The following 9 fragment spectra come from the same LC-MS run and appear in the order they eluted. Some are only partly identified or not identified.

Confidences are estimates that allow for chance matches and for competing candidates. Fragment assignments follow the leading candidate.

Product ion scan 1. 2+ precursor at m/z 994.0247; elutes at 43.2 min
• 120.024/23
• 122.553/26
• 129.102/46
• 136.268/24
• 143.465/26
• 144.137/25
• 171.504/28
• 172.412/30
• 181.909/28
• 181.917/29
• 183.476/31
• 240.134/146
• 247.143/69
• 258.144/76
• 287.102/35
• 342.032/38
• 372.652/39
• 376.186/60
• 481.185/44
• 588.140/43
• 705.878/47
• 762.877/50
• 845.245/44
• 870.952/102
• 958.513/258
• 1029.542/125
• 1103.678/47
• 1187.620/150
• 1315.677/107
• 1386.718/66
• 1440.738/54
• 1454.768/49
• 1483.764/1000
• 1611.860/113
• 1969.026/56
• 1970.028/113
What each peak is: 1187.620: y12, 1315.677: y13, 1386.718: y14, 1483.764: y15, 1611.860: y16, 870.952: y17^2, 247.143: b2, 376.186: b3, 1029.542: b10, 1440.738: b14, 240.134: EK-18 internal, 258.144: EK internal
Call: FVEKPAQGTAPSNLAIMGR [99%]
Precursor mass error: -0.4 ppm
Intensity explained: 64%
Source protein: UTP--glucose-1-phosphate uridylyltransferase (gtaB, Q99RD4)
Position in protein: 188-206
Neutral mass: 1986.035 Da

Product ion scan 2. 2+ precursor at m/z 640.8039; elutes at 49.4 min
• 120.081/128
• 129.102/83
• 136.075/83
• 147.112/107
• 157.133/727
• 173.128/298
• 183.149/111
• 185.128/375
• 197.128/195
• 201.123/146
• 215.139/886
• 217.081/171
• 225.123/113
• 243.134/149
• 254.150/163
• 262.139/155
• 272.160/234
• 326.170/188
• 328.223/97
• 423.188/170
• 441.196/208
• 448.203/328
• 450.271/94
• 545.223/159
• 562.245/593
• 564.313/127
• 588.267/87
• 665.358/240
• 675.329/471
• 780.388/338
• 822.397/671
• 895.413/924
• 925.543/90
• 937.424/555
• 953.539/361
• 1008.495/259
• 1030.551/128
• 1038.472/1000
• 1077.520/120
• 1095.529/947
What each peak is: 147.112: y1, 262.139: y2, 448.203: y4, 562.245: y5, 675.329: y6, 822.397: y7, 937.424: y8, 1038.472: y9, 243.134: b2, 129.102: y1-18, 545.223: y5-17, 225.123: b2-18, 326.170: b3-18, 441.196: b4-18, 588.267: b5-18, 215.139: a2, 217.081: TD internal, 120.081: imm. F
Call: EITDFLNGEDK [99%]
Precursor mass error: +0.0 ppm
Intensity explained: 49%
Neutral mass: 1279.593 Da
Further peaks fit a co-eluting peptide: ALSLDDTNGFVK/2 at m/z 640.33, with 185.128: b2, 272.160: b3, 450.271: y4, 564.313: y5, 665.358: y6, 780.388: y7, 895.413: y8, 1008.495: y9, 1095.529: y10

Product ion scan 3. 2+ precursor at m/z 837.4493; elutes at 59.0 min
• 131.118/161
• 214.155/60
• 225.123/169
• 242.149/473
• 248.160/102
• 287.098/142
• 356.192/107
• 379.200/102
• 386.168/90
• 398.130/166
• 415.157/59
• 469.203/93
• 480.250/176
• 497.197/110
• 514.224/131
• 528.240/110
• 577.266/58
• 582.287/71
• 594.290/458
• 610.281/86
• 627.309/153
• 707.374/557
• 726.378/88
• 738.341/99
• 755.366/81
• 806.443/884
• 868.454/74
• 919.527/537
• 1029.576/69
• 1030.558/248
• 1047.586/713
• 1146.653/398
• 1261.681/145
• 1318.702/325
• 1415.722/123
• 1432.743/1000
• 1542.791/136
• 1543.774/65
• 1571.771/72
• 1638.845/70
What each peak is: 248.160: y2, 379.200: y3, 480.250: y4, 594.290: y5, 707.374: y6, 806.443: y7, 919.527: y8, 1047.586: y9, 1146.653: y10, 1261.681: y11, 1318.702: y12, 1432.743: y13, 242.149: b2, 356.192: b3, 528.240: b5, 627.309: b6, 755.366: b7, 868.454: b8, 577.266: y5-17, 1029.576: y9-18, 1030.558: y9-17, 1415.722: y13-17, 1542.791: y14-18, 1543.774: y14-17, 225.123: b2-17, 610.281: b6-17, 738.341: b7-17, 214.155: a2, 287.098: NGD internal, 386.168: NGDV internal, 415.157: QNGD internal
Call: IQNGDVQIVINTMTK [99%]
Precursor mass error: +1.3 ppm
Intensity explained: 89%
Source protein: Carbamoyl phosphate synthase large chain (carB, P63739)
Position in protein: 997-1011
Neutral mass: 1672.884 Da

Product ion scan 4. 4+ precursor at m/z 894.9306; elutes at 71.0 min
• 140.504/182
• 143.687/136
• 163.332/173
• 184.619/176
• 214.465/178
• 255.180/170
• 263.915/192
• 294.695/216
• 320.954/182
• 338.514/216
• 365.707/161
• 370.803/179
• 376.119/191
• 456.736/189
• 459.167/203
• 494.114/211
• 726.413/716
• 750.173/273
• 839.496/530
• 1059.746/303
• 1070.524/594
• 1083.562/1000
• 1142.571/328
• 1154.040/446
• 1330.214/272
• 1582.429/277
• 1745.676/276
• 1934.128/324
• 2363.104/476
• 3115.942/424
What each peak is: 1070.524: y9, 2363.104: y21, 726.413: b6, 839.496: b7, 1083.562: b9, 376.119: EDM internal
Call: RDIVLELEDMGFDIEASHHEVAPGQHEIDFK [60%]
Neutral mass: 3575.693 Da

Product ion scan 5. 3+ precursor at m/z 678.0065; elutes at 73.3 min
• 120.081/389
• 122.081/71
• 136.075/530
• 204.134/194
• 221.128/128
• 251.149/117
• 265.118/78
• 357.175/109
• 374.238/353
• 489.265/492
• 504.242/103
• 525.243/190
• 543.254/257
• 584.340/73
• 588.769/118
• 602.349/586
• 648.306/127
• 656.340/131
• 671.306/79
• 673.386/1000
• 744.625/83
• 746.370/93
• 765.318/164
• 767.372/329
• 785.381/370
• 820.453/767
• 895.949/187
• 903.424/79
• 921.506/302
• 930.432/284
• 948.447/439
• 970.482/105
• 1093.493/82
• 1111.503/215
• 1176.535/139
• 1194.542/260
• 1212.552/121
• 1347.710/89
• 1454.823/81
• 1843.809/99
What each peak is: 204.134: y2, 374.238: y4, 489.265: y5, 602.349: y6, 673.386: y7, 820.453: y8, 921.506: y9, 543.254: b4, 656.340: b5, 785.381: b6, 948.447: b7, 1111.503: b8, 1212.552: b9, 584.340: y6-18, 525.243: b4-18, 767.372: b6-18, 930.432: b7-18, 1093.493: b8-18, 1194.542: b9-18, 671.306: b10-18^2, 265.118: a2, 251.149: IH internal, 357.175: ALDG internal, 120.081: imm. F, 136.075: imm. Y
Call: EYIHLEYYTFALDGLGK [99%]
Precursor mass error: -0.6 ppm
Intensity explained: 82%
Neutral mass: 2030.998 Da

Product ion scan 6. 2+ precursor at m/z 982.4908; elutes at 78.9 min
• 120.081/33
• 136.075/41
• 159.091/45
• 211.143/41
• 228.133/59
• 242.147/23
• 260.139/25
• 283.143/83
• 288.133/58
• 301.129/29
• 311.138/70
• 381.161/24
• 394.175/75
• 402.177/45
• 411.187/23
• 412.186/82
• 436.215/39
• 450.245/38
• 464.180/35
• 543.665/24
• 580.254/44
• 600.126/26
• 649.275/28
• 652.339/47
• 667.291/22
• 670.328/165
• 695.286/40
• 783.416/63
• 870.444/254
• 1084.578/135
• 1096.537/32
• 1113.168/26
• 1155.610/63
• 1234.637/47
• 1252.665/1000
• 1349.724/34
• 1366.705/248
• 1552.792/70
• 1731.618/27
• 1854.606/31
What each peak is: 450.245: y3, 670.328: y5, 783.416: y6, 870.444: y7, 1084.578: y9, 1155.610: y10, 1252.665: y11, 1366.705: y12, 1552.792: y13, 311.138: b2, 412.186: b3, 394.175: b3-18, 580.254: b4-18, 695.286: b5-17, 283.143: a2, 260.139: TW-28 internal, 288.133: TW internal, 301.129: WN internal, 402.177: TWN internal, 120.081: imm. F, 136.075: imm. Y, 159.091: imm. W
Call: FYTWNPATLSIGYFQR [99%]
Precursor mass error: +2.1 ppm
Intensity explained: 82%
Neutral mass: 1962.967 Da

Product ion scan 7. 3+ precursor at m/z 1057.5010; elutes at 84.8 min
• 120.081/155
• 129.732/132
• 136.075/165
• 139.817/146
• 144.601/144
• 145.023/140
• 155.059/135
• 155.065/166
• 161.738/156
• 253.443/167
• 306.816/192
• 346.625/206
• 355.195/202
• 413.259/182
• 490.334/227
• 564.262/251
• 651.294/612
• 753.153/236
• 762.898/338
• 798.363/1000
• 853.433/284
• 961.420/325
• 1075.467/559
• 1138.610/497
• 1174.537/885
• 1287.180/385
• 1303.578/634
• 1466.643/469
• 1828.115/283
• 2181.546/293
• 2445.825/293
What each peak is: 564.262: y6, 651.294: y7, 798.363: y8, 961.420: y9, 1075.467: y10, 1174.537: y11, 1303.578: y12, 1466.643: y13, 1138.610: b12, 120.081: imm. F, 136.075: imm. Y
Call: TDGPILNLASGVYFANAYEVNYFSGGSSEK [90%]
Precursor mass error: -2.2 ppm
Intensity explained: 56%
Neutral mass: 3169.481 Da

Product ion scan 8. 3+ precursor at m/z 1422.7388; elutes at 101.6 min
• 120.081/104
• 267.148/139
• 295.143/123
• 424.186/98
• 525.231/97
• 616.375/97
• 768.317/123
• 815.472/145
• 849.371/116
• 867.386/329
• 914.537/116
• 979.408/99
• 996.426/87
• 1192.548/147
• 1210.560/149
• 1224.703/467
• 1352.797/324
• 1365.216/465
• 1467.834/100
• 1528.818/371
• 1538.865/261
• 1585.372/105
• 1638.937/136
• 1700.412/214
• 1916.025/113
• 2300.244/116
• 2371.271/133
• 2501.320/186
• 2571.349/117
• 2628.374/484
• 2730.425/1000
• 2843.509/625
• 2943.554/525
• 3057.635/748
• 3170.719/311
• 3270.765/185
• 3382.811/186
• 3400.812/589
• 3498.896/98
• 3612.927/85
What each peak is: 616.375: y6, 815.472: y8, 914.537: y9, 1224.703: y12, 1352.797: y13, 1467.834: y14, 1538.865: y15, 1916.025: y18, 2300.244: y22, 2371.271: y23, 2571.349: y25, 2628.374: y26, 1365.216: y27^2, 2943.554: y29, 1528.818: y30^2, 1585.372: y31^2, 3270.765: y32, 1700.412: y33^2, 3498.896: y34, 3612.927: y35, 295.143: b2, 424.186: b3, 525.231: b4, 768.317: b6, 867.386: b7, 996.426: b8, 1210.560: b10, 3382.811: y33-17, 849.371: b7-18, 979.408: b8-17, 1192.548: b10-18, 267.148: a2, 120.081: imm. F
Call: FFETENVETLLTLTGAEAGDLVMFVADKPNVVAQSLGALR [99%]
Precursor mass error: +0.4 ppm
Intensity explained: 64%
Source protein: Aspartate--tRNA ligase (aspS, P67014)
Position in protein: 373-412
Neutral mass: 4265.195 Da

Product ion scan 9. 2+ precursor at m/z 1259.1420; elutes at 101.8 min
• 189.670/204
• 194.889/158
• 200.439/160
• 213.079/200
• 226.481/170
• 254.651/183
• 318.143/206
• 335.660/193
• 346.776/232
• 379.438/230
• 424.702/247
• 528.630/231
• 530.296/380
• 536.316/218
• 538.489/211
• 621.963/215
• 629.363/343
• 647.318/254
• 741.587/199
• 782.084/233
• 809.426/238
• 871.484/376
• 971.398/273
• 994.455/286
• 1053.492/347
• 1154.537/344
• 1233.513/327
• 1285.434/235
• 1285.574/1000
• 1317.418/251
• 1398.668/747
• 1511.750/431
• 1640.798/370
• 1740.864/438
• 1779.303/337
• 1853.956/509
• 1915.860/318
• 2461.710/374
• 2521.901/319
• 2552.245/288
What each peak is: 536.316: y4, 809.426: y6, 1053.492: y8, 1154.537: y9, 1285.574: y10, 1398.668: y11, 1511.750: y12, 1640.798: y13, 647.318: b6-18, 318.143: PGY internal, 530.296: PGYVL internal, 629.363: PGYVLV internal
Call: TFPGYVLVELIMTDESWYVVR [90%]
Precursor mass error: +1.3 ppm
Intensity explained: 40%
Source protein: Transcription termination/antitermination protein NusG (nusG, P0A095)
Position in protein: 65-85
Neutral mass: 2516.269 Da

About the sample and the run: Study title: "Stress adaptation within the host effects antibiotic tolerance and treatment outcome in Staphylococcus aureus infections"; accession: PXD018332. Sample species: Staphylococcus aureus. The study asks how host-mediated stress (acidic pH, neutrophils, murine abscesses) and antibiotic treatment promote antibiotic-tolerant persisters in Staphylococcus aureus. Proteomics of insoluble protein fractions was used to link protein aggregation with dormancy and regrowth. Insoluble protein fraction digested with trypsin by microwave-assisted digestion (60°C, 30 min), dried, dissolved in 0.1% formic acid; nanoAcquity UPLC coupled to Q Exactive, HCD fragmentation. Recorded for this sample: extract: insoluble protein fraction, trypsin digest. For digestion, trypsin was used. Spectra were acquired on Q Exactive.